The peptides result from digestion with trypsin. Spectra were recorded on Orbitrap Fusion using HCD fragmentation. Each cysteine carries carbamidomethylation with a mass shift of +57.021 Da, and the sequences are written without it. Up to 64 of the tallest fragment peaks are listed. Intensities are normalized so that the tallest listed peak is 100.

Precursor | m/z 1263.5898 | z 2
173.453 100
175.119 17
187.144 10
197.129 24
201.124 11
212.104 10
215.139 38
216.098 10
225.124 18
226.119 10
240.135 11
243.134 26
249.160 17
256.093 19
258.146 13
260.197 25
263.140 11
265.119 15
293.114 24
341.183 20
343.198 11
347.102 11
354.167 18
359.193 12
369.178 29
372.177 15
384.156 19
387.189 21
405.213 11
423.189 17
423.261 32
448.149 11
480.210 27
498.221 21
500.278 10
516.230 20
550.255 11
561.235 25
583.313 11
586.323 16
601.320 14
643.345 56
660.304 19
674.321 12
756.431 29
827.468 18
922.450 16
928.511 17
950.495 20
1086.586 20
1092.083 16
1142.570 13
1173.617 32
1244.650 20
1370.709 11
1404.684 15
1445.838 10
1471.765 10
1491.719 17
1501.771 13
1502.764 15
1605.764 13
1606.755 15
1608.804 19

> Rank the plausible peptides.
1. ELESGIYENSCASGTTALGYYLK (99%)

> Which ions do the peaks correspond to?
ion	m/z
a2	215.139
int. ASG	216.098
b2-H2O	225.124
int. SGI-H2O	240.135
b2	243.134
int. SGI	258.146
y2	260.197
int. TALG	343.198
b3-H2O	354.167
b3	372.177
int. GYY	384.156
int. LESG	387.189
int. ALGY	405.213
y3	423.261
b5-H2O	498.221
b5	516.230
y4	586.323
y5	643.345
y6	756.431
y7	827.468
y8	928.511
y10	1086.586
y11	1173.617
y12	1244.650
y13	1404.684
y14	1491.719
y15	1605.764
y15+i	1606.755

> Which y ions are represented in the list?
y2, y3, y4, y5, y6, y7, y8, y10, y11, y12, y13, y14 and y15.

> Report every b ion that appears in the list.
b2, b3 and b5.

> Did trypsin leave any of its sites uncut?
There are none.